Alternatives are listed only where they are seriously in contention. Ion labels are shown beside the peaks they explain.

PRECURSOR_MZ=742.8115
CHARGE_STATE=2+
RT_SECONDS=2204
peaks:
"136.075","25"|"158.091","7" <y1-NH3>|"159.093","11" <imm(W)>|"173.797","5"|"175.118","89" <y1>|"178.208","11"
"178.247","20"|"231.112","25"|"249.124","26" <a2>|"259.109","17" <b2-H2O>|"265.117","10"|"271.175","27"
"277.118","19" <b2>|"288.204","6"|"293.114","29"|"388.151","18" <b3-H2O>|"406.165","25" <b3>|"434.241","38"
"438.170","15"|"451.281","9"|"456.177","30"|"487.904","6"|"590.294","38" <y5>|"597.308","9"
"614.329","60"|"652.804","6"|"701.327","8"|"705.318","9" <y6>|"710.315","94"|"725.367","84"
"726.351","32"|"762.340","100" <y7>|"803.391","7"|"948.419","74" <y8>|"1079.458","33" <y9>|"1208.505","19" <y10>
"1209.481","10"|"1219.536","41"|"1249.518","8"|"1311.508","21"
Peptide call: EFEMWGDGEQTR (prob. 0.99)
PTMs: none | Bond coverage: 7 of 11 | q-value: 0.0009 | Protein match: Uncharacterized protein (I4F81_004371, A0ACC3BVT1) | Location: 210-221

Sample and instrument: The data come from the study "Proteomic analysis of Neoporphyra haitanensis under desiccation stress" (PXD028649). Species sampled: Pyropia haitanensis. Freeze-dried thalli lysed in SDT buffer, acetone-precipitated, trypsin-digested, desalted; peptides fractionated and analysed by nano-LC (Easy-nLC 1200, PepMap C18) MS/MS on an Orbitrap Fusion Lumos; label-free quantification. Sample conditions: material: thalli; treatment: hydrated (control). enzyme=trypsin. Setup: Orbitrap Fusion Lumos, HCD.